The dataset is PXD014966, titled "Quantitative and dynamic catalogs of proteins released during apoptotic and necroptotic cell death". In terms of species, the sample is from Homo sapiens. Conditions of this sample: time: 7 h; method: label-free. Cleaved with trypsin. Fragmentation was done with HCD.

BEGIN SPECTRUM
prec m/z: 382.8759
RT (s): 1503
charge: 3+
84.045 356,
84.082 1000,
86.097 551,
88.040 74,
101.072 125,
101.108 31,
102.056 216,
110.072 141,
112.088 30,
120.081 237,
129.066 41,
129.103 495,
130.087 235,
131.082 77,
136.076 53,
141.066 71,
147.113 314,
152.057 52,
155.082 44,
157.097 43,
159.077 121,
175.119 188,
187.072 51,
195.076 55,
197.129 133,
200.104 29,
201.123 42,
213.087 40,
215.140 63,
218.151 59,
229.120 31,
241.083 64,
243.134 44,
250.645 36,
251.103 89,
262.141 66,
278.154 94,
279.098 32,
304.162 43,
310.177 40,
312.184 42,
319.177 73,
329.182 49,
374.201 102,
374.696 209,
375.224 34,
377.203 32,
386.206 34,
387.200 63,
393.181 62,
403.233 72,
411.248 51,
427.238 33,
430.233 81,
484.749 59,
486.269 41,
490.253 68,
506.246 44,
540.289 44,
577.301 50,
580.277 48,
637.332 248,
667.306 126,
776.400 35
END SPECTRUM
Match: KLELSHEYK
Assignment confidence: probable, 90%
PTMs: none
Molecular formula: C52H83N13O16
Calculated monoisotopic mass: 1145.6081 Da
Explained intensity: 49%
From protein: Chromodomain-helicase-DNA-binding protein 8 (CHD8, Q9HCK8)
Position in protein: 798-806
Organism: Homo sapiens
Precursor neutral mass: 1145.606 Da
Order taken from the database: K1-E3, L4-E7
Fragment annotation:
* 84.045 = imm(E-H2O)
* 84.082 = imm(K-NH3)
* 86.097 = imm(L/I)
* 101.108 = a1
* 102.056 = imm(E)
* 110.072 = imm(H)
* 129.103 = y1-H2O
* 130.087 = y1-NH3
* 136.076 = imm(Y)
* 147.113 = y1
* 310.177 = y2
* 377.203 = prec-NH3+++
* 776.400 = y6